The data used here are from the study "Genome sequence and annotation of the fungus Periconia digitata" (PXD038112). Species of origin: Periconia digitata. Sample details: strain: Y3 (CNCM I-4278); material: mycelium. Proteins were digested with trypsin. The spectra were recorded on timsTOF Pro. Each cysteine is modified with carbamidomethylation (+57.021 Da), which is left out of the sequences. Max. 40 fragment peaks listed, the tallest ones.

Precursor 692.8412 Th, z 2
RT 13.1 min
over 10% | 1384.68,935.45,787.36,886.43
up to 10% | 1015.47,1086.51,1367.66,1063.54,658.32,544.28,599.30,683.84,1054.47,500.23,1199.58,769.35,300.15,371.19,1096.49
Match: SSFKPQTYDVGR, probability 80%; else none of these, probability 20%
Ion assignments: y8 = 935.45, y9 = 1063.54, b9 = 1054.47, b6-NH3 = 658.32, p-H2O++ = 683.84